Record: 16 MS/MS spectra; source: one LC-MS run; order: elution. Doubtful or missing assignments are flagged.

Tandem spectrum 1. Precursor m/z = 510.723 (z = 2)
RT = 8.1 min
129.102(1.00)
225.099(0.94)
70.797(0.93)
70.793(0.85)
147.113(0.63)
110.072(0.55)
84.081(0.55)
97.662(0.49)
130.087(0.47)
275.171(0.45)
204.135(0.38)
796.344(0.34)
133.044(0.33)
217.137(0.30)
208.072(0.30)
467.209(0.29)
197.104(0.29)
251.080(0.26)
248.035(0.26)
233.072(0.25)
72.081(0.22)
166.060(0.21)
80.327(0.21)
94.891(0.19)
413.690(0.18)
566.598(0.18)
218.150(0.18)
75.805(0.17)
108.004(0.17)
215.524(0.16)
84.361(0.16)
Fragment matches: 84.08 is imm. K-NH3, 110.07 is imm. H, 129.10 is y1-H2O, 130.09 is y1-NH3, 147.11 is y1, 197.10 is a2, 218.15 is y2, 225.10 is b2, 275.17 is y3, 467.21 is y9++, 796.34 is y8
What it could be: {"SHGDSFDGAK": 0.90}
Modifications: none | Matched intensity: 48%

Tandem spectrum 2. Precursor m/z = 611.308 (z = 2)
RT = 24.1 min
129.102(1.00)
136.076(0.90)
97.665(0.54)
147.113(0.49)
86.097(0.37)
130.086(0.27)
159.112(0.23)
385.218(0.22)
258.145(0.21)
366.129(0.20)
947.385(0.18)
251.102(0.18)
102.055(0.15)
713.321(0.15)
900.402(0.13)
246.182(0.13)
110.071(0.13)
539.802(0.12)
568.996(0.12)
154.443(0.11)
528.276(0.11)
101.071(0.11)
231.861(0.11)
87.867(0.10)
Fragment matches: nothing assigned
What it could be: not identified

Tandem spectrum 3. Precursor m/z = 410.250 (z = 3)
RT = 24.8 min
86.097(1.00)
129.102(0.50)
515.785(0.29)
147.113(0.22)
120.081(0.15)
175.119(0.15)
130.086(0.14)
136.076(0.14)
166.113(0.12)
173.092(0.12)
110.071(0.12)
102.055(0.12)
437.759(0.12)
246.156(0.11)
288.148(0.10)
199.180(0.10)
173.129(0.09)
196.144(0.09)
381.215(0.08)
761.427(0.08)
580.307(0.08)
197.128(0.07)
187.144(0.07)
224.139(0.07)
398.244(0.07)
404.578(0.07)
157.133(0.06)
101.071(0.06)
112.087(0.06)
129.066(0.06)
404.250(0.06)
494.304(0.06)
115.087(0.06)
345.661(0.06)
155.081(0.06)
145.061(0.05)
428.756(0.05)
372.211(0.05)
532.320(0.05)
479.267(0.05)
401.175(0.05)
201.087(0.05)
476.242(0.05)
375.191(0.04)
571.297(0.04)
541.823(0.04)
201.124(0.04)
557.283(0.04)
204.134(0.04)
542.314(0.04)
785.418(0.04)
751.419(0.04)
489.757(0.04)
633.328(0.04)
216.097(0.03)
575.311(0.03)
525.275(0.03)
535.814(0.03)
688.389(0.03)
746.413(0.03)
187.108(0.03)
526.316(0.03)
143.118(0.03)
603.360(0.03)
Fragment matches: 86.10 is imm. L/I, 101.07 is a1, 112.09 is imm. R-NH3, 129.10 is y1-H2O, 130.09 is y1-NH3, 147.11 is y1, 187.11 is y2-NH3, 204.13 is y2, 224.14 is b2-H2O, 372.21 is y7-H2O++, 381.22 is y7++, 404.25 is precursor-H2O+++, 404.58 is precursor-NH3+++, 428.76 is y8-H2O++, 437.76 is y8++, 494.30 is y9++, 541.82 is b10++, 761.43 is y7
What it could be: {"QLIIGDRKTGK": 0.85}
Modifications: none | Matched intensity: 46%

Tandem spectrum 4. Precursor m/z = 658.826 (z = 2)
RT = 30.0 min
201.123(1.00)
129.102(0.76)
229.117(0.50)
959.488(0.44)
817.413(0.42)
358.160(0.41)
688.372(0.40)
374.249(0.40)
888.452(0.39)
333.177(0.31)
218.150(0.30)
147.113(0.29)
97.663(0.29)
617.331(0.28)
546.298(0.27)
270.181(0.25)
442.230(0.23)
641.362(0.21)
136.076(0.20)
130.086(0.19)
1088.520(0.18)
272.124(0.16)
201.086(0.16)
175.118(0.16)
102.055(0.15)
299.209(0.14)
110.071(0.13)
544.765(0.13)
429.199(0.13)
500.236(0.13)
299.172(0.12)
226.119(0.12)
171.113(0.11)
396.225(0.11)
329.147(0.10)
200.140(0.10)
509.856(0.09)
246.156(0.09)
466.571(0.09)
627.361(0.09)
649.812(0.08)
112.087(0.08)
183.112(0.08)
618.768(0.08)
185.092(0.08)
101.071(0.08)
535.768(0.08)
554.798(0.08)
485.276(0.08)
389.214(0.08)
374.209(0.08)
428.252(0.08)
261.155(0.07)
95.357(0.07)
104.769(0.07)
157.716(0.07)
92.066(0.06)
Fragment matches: nothing assigned
What it could be: no confident match

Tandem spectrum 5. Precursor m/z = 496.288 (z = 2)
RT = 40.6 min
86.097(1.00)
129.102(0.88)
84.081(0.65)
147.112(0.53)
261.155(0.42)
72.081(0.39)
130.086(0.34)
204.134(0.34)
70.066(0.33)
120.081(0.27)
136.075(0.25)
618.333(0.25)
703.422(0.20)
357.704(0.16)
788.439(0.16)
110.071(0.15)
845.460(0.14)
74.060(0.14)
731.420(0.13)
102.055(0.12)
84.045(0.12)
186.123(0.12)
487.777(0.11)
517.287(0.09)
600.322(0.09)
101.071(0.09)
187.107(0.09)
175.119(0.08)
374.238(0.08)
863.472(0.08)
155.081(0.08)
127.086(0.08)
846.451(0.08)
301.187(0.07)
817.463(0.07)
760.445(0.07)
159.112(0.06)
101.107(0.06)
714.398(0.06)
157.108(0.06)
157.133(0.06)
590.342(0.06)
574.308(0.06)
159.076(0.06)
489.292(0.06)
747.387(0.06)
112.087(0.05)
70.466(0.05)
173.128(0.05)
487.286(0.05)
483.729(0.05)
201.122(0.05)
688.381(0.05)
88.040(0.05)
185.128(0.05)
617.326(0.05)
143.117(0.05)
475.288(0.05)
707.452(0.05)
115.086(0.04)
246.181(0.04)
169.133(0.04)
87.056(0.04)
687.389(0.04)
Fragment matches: 72.08 is imm. V, 74.06 is imm. T, 84.08 is imm. K-NH3, 86.10 is imm. L/I, 101.11 is imm. K, 112.09 is imm. R-NH3, 120.08 is imm. F, 129.10 is y1-H2O, 130.09 is y1-NH3, 147.11 is y1, 173.13 is VT-CO internal, 186.12 is y2-H2O, 187.11 is y2-NH3, 201.12 is VT internal, 204.13 is y2, 261.16 is y3, 374.24 is y4, 475.29 is y5, 487.29 is precursor-H2O++, 487.78 is precursor-NH3++, 489.29 is a5, 517.29 is b5, 590.34 is a6, 600.32 is b6-H2O, 618.33 is b6, 703.42 is a7, 731.42 is b7, 760.45 is a8, 788.44 is b8, 817.46 is a9, 845.46 is b9
What it could be: {"RFGGVTLGGK": 0.90}
Modifications: none | Matched intensity: 72%

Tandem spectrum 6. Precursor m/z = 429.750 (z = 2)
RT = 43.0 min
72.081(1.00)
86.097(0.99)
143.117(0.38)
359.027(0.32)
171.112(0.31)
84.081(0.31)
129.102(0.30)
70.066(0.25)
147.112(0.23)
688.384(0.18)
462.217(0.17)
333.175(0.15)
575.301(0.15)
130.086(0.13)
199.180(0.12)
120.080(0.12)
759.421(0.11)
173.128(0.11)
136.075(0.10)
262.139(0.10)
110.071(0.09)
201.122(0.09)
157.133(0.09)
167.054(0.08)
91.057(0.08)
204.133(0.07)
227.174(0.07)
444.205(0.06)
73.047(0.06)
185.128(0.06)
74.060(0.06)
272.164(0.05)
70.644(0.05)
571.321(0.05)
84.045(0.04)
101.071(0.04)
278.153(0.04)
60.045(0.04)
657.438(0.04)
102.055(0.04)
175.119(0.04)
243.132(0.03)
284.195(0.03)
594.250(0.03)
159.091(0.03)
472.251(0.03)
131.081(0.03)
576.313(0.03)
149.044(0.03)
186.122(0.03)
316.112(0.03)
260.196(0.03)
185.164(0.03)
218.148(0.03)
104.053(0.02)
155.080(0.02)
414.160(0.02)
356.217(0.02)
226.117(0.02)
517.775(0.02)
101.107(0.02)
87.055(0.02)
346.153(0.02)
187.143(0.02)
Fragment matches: 72.08 is imm. V, 84.05 is imm. E-H2O, 84.08 is imm. K-NH3, 86.10 is imm. L/I, 101.11 is imm. K, 102.06 is imm. E, 129.10 is y1-H2O, 130.09 is y1-NH3, 143.12 is a2, 147.11 is y1, 157.13 is AL-CO internal, 171.11 is b2, 185.13 is AL internal, 199.18 is LI-CO internal, 227.17 is LI internal, 243.13 is IE internal, 262.14 is y2, 284.20 is b3, 316.11 is EAD internal, 333.18 is y3, 356.22 is LIE internal, 444.21 is y4-H2O, 462.22 is y4, 575.30 is y5, 688.38 is y6, 759.42 is y7
What it could be: {"VALIEADK": 0.98}
Modifications: none | Matched intensity: 70%

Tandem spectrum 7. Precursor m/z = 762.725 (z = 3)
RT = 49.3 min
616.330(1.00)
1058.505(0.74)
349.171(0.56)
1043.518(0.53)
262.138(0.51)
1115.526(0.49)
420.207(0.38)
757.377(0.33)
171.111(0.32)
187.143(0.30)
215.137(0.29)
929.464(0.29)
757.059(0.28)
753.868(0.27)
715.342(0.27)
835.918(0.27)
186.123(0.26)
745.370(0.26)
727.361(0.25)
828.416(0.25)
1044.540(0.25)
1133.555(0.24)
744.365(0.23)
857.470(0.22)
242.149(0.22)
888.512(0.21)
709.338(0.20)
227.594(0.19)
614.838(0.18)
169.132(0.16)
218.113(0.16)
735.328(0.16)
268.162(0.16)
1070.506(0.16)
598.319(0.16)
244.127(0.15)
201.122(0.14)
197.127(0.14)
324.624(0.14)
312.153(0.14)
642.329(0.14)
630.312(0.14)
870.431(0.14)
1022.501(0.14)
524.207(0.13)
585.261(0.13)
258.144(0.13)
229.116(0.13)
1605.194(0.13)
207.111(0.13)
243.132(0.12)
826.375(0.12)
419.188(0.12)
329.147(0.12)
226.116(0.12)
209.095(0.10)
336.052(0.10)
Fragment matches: nothing assigned
What it could be: unidentified

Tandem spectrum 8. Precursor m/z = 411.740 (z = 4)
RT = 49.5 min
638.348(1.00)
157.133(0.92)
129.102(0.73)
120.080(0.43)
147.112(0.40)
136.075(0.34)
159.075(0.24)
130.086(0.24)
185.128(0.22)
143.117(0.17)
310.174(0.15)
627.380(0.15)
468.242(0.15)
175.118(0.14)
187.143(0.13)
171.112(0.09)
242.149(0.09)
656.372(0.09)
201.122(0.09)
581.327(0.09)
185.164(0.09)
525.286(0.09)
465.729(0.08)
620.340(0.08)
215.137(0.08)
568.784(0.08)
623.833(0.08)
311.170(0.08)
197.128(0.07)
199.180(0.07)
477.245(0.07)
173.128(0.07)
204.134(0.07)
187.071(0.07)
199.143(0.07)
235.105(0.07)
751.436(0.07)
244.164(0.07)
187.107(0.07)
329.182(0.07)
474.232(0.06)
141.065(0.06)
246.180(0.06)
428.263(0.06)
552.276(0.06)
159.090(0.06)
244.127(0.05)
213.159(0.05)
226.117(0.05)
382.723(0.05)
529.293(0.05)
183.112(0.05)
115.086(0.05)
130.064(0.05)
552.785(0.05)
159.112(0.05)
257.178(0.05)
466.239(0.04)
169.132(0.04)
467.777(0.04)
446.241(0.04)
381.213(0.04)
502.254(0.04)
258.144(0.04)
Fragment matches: nothing assigned
What it could be: no confident match

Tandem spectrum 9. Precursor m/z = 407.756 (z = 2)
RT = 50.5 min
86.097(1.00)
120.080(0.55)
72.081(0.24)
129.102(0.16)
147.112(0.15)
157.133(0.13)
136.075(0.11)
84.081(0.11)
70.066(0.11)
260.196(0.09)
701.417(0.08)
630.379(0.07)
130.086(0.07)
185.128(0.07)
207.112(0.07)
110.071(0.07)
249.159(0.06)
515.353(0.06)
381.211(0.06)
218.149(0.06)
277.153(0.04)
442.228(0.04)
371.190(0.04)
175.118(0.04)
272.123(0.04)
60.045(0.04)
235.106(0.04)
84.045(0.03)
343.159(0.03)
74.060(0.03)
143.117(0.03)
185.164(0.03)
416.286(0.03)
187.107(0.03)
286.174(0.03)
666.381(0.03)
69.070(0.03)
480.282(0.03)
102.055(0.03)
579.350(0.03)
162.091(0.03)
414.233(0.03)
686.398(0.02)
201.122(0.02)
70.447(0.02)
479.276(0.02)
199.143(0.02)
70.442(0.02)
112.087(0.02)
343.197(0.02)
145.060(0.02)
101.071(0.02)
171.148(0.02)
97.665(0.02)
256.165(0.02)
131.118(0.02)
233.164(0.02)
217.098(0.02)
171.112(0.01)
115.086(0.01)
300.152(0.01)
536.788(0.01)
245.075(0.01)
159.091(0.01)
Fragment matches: 72.08 is imm. V, 84.08 is imm. K-NH3, 86.10 is imm. L/I, 129.10 is y1-H2O, 130.09 is y1-NH3, 147.11 is y1, 157.13 is a2, 185.13 is b2, 256.17 is VGV internal, 260.20 is y2, 272.12 is DVG internal, 300.15 is b3, 343.16 is ADVG internal, 371.19 is DVGV internal, 381.21 is b4-H2O, 416.29 is y4, 515.35 is y5, 630.38 is y6, 701.42 is y7
What it could be: {"IADVGVIK": 0.90}
Modifications: none | Matched intensity: 56%

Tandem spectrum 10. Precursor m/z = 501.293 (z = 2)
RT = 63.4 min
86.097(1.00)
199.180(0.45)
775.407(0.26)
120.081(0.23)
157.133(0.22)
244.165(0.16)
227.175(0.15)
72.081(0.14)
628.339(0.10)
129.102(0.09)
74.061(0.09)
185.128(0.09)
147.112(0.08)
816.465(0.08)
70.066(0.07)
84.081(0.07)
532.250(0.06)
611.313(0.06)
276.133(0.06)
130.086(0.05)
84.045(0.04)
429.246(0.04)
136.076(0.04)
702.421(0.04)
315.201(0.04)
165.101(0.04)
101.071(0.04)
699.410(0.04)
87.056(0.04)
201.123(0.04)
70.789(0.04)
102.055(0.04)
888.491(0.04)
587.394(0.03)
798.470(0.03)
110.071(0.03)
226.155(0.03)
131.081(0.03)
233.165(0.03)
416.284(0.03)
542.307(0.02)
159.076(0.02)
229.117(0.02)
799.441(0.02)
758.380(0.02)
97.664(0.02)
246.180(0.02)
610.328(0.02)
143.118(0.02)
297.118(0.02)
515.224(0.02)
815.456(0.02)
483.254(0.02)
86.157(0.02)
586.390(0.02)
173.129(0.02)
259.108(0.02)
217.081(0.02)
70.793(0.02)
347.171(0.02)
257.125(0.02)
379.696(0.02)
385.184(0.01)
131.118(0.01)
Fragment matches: 70.07 is imm. P, 84.05 is imm. Q-NH3, 84.08 is imm. K-NH3, 86.10 is imm. L/I, 87.06 is imm. N, 101.07 is imm. Q, 120.08 is imm. F, 129.10 is y1-H2O, 130.09 is y1-NH3, 147.11 is y1, 199.18 is a2, 226.16 is y2-H2O, 227.18 is b2, 244.17 is y2, 257.13 is ANA internal, 276.13 is FQ internal, 315.20 is y3, 347.17 is FQA internal, 379.70 is y7-NH3++, 385.18 is QANA internal, 429.25 is y4, 483.25 is y5-NH3, 611.31 is y6-NH3, 628.34 is y6, 758.38 is y7-NH3, 775.41 is y7, 888.49 is y8
What it could be: {"LLFQANAPK": 0.99}
Modifications: none | Matched intensity: 69%

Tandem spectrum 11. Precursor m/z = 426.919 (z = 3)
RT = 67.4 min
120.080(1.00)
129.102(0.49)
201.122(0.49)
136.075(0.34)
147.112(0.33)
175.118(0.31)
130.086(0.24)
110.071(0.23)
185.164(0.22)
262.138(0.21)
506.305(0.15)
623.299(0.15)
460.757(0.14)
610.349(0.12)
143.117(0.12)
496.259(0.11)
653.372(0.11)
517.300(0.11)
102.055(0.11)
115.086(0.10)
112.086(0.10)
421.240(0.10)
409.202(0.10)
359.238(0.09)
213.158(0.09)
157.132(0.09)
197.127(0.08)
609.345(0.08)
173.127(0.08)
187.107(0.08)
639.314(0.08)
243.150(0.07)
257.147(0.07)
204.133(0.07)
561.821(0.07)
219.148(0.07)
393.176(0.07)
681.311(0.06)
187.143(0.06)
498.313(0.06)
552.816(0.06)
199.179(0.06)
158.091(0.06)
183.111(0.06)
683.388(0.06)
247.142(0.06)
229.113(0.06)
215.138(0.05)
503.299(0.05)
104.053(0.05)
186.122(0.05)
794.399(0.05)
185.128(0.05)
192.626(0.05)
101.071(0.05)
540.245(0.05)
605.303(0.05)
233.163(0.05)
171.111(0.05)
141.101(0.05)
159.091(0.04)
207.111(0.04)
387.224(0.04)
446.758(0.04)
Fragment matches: 102.06 is imm. E, 112.09 is imm. R-NH3, 120.08 is imm. F, 158.09 is y1-NH3, 175.12 is y1, 192.63 is b3++, 257.15 is b4++, 359.24 is y3, 387.22 is b6++, 421.24 is precursor-NH3+++, 460.76 is b7++, 496.26 is b4-NH3, 506.31 is y4, 517.30 is b8++, 552.82 is b9++, 561.82 is y9++, 609.35 is b5-NH3, 653.37 is y5
What it could be: {"RAREIFFLAR": 0.99}
Modifications: none | Matched intensity: 35%

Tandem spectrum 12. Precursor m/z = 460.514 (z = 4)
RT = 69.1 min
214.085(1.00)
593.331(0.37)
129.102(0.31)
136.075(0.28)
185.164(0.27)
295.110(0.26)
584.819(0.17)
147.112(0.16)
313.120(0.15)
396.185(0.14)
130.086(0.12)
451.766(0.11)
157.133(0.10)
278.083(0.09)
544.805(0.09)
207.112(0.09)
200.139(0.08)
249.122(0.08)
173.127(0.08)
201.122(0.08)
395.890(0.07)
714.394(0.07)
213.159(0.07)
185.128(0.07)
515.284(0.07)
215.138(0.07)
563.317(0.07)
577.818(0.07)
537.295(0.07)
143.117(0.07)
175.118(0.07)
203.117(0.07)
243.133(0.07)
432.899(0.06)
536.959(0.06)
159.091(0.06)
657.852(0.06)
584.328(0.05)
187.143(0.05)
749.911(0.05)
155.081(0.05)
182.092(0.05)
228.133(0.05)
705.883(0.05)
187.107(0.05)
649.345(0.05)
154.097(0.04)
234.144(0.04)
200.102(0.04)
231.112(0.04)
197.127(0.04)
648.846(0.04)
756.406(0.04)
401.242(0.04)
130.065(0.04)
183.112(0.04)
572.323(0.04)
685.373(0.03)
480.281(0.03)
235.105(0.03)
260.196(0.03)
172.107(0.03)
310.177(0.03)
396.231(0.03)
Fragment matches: 159.09 is imm. W, 175.12 is y1, 185.16 is a2, 213.16 is b2, 395.89 is y10+++, 401.24 is y7++, 451.77 is y8++, 544.81 is y9++, 584.33 is y10-H2O++, 584.82 is y10-NH3++, 593.33 is y10++, 648.85 is y11-H2O++, 649.35 is y11-NH3++, 657.85 is y11++, 705.88 is y12-NH3++, 714.39 is y12++, 749.91 is y13++
What it could be: {"LVQALEPWTGSARRVR": 0.99}
Modifications: none | Matched intensity: 27%

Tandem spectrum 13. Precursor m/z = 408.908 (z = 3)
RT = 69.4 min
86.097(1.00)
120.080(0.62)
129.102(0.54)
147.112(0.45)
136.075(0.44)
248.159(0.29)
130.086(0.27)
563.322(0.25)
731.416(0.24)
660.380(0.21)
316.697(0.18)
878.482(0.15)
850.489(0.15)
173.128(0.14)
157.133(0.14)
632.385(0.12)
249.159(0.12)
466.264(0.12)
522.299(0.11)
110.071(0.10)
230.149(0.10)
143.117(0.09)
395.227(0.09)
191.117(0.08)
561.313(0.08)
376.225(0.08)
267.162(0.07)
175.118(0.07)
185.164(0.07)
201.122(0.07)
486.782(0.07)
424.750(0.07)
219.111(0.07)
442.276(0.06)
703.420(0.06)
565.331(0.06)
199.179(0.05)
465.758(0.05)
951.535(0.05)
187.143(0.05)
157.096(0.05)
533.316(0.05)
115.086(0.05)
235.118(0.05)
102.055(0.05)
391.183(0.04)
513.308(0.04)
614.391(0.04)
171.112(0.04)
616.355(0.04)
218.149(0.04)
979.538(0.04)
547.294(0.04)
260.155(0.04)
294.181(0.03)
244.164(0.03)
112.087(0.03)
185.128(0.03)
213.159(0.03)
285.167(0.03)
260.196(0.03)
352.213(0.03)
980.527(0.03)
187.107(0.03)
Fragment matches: 86.10 is imm. L/I, 112.09 is imm. R-NH3, 120.08 is imm. F, 129.10 is a2, 130.09 is y1-NH3, 136.08 is imm. Y, 143.12 is VA-CO internal, 147.11 is y1, 157.10 is b2, 171.11 is VA internal, 185.16 is LV-CO internal, 191.12 is AF-CO internal, 213.16 is LV internal, 219.11 is AF internal, 230.15 is y2-H2O, 248.16 is y2, 285.17 is GAR internal, 395.23 is y3, 466.26 is y4, 547.29 is b5, 563.32 is y10++, 565.33 is y5, 632.39 is a6, 660.38 is b6
What it could be: {"VGARYLVAFTK": 0.99}
Modifications: none | Matched intensity: 64%

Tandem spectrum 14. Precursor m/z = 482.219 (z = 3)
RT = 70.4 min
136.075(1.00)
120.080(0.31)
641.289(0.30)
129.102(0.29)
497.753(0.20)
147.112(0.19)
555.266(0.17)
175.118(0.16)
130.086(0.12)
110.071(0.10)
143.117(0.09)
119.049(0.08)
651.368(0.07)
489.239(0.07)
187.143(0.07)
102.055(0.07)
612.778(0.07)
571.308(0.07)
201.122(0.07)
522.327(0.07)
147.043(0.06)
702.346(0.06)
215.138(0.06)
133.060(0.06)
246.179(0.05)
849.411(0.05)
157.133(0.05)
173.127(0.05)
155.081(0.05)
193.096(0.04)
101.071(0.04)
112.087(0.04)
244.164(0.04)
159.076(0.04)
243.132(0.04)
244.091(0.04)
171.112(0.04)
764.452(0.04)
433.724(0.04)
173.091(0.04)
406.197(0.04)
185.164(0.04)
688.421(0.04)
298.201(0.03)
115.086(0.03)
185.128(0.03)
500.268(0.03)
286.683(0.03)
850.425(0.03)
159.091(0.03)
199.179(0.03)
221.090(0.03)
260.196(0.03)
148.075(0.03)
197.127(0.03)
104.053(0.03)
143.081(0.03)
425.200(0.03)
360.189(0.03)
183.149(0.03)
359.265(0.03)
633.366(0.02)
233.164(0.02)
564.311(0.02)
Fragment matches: 101.07 is imm. Q, 104.05 is imm. M, 112.09 is imm. R-NH3, 120.08 is imm. F, 136.08 is imm. Y, 159.09 is imm. W, 175.12 is y1, 193.10 is a2, 221.09 is b2, 244.09 is DQ internal, 360.19 is y5++, 433.72 is y6++, 489.24 is y7-NH3++, 497.75 is y7++, 500.27 is y3-NH3, 555.27 is y8++, 571.31 is y4-NH3, 612.78 is y9++, 641.29 is y10++, 702.35 is y5-NH3, 849.41 is y6-NH3
What it could be: {"YGDDQFMAWRR": 0.99}
Modifications: none | Matched intensity: 54%

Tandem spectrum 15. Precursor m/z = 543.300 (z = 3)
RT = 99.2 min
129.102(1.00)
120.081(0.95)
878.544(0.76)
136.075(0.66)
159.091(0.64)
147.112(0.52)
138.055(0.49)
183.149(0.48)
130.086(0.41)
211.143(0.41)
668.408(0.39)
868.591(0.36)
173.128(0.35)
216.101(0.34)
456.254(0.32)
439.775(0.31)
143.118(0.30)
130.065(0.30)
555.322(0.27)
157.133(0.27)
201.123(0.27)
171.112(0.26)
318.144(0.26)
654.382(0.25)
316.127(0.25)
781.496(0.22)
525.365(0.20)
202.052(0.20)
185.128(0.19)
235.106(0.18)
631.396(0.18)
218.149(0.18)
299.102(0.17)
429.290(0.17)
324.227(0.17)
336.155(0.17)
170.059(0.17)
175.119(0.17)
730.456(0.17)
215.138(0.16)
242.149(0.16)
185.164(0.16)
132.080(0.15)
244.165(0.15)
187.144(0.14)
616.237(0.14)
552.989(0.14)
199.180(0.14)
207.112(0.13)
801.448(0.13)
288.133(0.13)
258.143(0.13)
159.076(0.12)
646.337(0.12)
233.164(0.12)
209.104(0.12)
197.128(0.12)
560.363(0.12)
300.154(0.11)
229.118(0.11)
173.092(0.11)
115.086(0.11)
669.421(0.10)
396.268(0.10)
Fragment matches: 129.10 is y1-H2O, 130.09 is y1-NH3, 136.08 is imm. Y, 147.11 is y1, 159.09 is imm. W, 288.13 is a2, 316.13 is b2, 318.14 is YAT-H2O internal, 324.23 is PLL internal, 336.16 is YAT internal, 439.78 is y8++, 456.25 is y4, 555.32 is y5, 646.34 is b11-H2O++, 668.41 is y6, 781.50 is y7, 878.54 is y8
What it could be: {"WEYATVPLLVHATK": 0.98}
Modifications: none | Matched intensity: 40%

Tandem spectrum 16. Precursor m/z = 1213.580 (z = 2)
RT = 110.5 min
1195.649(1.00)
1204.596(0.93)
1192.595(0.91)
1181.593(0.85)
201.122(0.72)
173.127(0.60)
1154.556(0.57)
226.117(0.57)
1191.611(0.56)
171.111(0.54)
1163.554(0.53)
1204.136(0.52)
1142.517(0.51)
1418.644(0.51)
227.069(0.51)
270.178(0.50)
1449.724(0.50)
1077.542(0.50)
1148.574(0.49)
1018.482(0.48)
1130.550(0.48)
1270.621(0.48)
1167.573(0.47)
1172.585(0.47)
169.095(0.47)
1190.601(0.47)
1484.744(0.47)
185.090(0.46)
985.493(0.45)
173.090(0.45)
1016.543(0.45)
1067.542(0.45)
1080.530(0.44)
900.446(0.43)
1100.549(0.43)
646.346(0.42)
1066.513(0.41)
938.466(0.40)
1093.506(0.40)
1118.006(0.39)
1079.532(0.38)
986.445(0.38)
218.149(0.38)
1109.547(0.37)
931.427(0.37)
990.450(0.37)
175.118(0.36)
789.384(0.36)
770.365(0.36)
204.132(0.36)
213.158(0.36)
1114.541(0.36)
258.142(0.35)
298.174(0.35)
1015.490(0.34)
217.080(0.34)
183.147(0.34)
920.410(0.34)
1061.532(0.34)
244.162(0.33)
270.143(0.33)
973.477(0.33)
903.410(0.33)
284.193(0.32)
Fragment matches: nothing assigned
What it could be: none found

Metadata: Palaeoproteomic analysis of dental calculus from premodern commoners buried in an urban cemetery, used to identify dietary proteins and assess the accessibility of food items. Calculus from each individual was extracted separately, and EDTA and pellet fractions were analysed by LC-MS/MS alongside bone collagen stable isotope analysis. Sample conditions: organism: Homo sapiens; material: dental calculus (archaeological). For digestion, trypsin was used. MS instrument: Q Exactive Plus | fragmentation: HCD.